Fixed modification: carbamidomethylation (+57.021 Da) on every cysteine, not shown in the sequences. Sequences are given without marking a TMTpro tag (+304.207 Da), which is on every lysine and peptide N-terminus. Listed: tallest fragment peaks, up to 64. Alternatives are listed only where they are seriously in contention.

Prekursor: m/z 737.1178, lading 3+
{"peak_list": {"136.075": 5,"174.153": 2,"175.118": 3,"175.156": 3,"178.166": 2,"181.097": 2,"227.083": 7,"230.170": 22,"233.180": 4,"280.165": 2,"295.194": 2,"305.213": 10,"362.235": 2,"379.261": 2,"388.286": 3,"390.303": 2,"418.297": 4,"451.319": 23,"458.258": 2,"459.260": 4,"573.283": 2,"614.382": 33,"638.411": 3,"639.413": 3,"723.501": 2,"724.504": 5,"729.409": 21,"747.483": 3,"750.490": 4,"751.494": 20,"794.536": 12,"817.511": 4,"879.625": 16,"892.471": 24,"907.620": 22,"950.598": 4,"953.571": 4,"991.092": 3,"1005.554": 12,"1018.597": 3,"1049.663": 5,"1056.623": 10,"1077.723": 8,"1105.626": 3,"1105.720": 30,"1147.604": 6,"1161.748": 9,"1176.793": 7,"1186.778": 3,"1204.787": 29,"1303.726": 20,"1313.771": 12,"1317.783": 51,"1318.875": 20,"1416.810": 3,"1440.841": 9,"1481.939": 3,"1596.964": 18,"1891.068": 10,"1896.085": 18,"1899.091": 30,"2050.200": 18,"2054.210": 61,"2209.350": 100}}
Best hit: GKLPTVLYDYK
P(correct): 0.99
Next best: -
Mods: only the fixed ones | Explained intensity: 45% | Cleavages seen: 9 of 10 | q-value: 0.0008
Explained peaks:
ion	m/z
precursor	2209.350
y2	614.382
b5	1105.720
b6	1204.787
y4	892.471
y1	451.319
b3	907.620
y3	729.409
a3	879.625
b2	794.536
y5	1005.554
cleaved tag	305.213
a5	1077.723
a6	1176.793
imm. Y	136.075
b6-H2O	1186.778
b1	362.235

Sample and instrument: Peptides were generated by digestion with trypsin. Which instrument? Orbitrap Exploris 480. These are deconvoluted peaks, so an ion of higher charge, the precursor included, can appear at its 1+ m/z.